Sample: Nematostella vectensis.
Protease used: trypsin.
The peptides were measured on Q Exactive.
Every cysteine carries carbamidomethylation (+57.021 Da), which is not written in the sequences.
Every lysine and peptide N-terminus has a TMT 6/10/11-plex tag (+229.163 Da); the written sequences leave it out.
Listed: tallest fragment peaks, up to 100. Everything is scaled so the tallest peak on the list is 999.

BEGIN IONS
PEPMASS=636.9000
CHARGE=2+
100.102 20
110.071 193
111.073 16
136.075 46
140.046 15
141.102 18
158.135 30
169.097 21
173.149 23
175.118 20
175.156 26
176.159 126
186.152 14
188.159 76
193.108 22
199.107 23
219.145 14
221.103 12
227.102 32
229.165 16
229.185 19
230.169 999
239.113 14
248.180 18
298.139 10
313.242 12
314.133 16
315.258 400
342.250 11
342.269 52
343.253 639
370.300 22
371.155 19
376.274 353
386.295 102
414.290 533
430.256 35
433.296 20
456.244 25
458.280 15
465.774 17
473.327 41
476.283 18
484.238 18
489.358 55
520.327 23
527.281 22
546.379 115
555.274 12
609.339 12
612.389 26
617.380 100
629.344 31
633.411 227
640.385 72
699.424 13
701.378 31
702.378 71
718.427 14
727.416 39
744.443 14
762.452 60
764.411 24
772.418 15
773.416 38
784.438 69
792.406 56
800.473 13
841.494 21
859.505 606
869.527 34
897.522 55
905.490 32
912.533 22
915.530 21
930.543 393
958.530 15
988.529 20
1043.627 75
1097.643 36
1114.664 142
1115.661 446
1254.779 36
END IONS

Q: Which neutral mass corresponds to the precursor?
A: Applying (m/z − 1.00728) × 2 yields 1271.785 Da.

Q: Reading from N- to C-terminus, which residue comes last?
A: Lysine [K].

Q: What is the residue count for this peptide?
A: Length: 8 residues.

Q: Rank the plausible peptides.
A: IAPESGIK
ID confidence: 0.99
Alternatives: -

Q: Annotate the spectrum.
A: int(AP-CO) 141.102, int(AP) 169.097, int(PE-CO) 199.107, int(PE) 227.102, cleaved tag 230.169, int(APE) 298.139, int(PES) 314.133, a1 315.258, b1 343.253, int(PESG) 371.155, y1 376.274, a2 386.295, b2 414.290, y6^2 430.256, y7^2 465.774, int(PESGI) 484.238, y2 489.358, y3 546.379, a4 612.389, y4 633.411, b4 640.385, a5 699.424, b5 727.416, y5-H2O 744.443, y5 762.452, b6 784.438, y6-H2O 841.494, y6 859.505, a7 869.527, b7 897.522, y7-H2O 912.533, y7 930.543

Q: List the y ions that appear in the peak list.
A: y1, y2, y3, y4, y5, y6 and y7.

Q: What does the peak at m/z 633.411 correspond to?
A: m/z 633.411 represents y4, namely the last 4 residues (SGIK), charge 1+.

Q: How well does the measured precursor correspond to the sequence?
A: Error 0.0 ppm vs. calculated m/z 636.9000.